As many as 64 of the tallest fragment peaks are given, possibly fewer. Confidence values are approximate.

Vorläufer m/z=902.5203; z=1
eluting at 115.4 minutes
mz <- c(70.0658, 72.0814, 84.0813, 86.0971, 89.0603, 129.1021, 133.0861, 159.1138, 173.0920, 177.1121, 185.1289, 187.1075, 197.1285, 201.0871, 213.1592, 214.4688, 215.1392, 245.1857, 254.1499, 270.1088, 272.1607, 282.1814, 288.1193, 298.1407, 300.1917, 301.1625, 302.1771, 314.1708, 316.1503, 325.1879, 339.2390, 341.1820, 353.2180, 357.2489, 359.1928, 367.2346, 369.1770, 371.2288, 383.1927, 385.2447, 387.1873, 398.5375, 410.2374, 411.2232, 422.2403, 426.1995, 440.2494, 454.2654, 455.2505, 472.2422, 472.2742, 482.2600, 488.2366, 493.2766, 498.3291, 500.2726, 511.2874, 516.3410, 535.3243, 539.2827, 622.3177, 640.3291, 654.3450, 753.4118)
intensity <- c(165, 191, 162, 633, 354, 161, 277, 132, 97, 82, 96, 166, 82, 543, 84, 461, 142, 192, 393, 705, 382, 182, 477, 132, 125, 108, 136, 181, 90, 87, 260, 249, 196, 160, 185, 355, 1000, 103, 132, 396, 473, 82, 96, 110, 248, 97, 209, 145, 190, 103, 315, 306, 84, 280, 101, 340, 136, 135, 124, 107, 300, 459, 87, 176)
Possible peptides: {"AESVLGTLL": 0.99}
Modifications: none; Chemical formula: C40H71N9O14; Calculated monoisotopic mass: 901.5120 Da; Precursor error: +1.1 ppm; Share of listed intensity explained: 51%; Cleavages seen: 5 of 8; Species: Homo sapiens; Observed mass: 901.513 Da
Interpreted peaks: 72.0814 = immonium V | 86.0971 = immonium L/I | 173.0920 = a2 | 201.0871 = b2 | 245.1857 = y2 | 254.1499 = LGT-H2O internal | 272.1607 = LGT internal | 282.1814 = SVL-H2O internal | 288.1193 = b3 | 298.1407 = ESV-H2O internal | 300.1917 = SVL internal | 316.1503 = ESV internal | 359.1928 = a4 | 369.1770 = b4-H2O | 371.2288 = VLGT internal | 385.2447 = y4-H2O | 387.1873 = b4 | 472.2742 = a5 | 482.2600 = b5-H2O | 498.3291 = y5-H2O | 500.2726 = b5 | 516.3410 = y5 | 539.2827 = b6-H2O | 640.3291 = b7-H2O | 753.4118 = b8-H2O

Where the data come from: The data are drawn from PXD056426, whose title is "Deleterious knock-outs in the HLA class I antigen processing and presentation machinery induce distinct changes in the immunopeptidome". Sample from Homo sapiens. Sample details: strain: HAP1; material: cultured cells; extract: HLA class I immunopeptides (W6/32 immunoprecipitation). A protease was not used on the sample before the peptides were measured. Acquisition: HCD on Q Exactive HF.